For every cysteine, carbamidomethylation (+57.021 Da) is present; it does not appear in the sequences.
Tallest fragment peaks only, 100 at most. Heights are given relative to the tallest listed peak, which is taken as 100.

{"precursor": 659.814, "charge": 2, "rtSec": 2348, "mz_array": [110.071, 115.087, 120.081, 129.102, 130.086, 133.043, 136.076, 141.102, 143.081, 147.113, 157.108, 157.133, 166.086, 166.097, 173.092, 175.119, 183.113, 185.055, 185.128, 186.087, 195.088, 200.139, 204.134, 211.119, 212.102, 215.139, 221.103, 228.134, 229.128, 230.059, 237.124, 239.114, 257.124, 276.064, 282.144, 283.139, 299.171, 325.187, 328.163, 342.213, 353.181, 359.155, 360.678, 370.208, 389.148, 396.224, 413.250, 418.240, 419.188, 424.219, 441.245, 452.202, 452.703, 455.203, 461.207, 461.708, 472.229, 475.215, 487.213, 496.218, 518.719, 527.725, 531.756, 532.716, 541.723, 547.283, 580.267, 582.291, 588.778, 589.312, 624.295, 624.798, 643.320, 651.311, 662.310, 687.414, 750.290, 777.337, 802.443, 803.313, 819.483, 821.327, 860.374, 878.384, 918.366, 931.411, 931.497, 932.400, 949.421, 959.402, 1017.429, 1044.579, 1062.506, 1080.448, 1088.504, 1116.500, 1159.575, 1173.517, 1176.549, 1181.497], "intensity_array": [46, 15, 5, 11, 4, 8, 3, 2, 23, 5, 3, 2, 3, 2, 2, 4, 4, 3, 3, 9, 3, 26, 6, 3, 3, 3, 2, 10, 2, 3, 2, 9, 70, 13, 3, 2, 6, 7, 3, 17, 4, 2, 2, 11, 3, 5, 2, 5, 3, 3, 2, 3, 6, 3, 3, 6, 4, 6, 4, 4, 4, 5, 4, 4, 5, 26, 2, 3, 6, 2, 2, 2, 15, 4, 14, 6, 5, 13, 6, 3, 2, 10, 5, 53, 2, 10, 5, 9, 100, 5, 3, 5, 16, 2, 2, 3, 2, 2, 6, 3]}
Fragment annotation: 949.421 (y8), 257.124 (b3), 878.384 (y7), 200.139 (internal-NI-CO), 547.283 (y4), 143.081 (b2), 342.213 (a4), 1062.506 (y9), 115.087 (a2), 662.310 (y5), 777.337 (y6), 129.102 (y1-H2O), 370.208 (b4), 931.411 (y8-H2O), 228.134 (internal-NI), 932.400 (y8-NH3), 186.087 (internal-AN), 239.114 (b3-H2O), 1176.549 (y10), 588.778 (y10++), 475.215 (y8++), 299.171 (internal-ANI), 147.113 (y1), 418.240 (y3), 860.374 (y7-H2O), 531.756 (y9++), 353.181 (b4-NH3), 130.086 (y1-NH3), 424.219 (b5-NH3), 185.128 (internal-IA), 624.798 (y11++ isotope), 624.295 (y11++), 580.267 (y10-NH3++), 441.245 (b5), 157.133 (internal-IA-CO), 173.092 (internal-AT), 413.250 (a5), 229.128 (a3)
Sequence: AANIATDDERDK
Confidence: very high
Modifications: none
Chemical formula: C52H87N17O23
Backbone bonds with an ion: 10 of 11
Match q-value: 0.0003
Measured neutral mass: 1317.613 Da
Specificity: one end was not made by the enzyme

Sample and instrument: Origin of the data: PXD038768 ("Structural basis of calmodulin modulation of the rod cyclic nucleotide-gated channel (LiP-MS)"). The analysed material came from Bos taurus. The sample: material: rod outer segment membranes. The digest was prepared with trypsin. Instrument used: Orbitrap Exploris 480. Fragmentation used: HCD.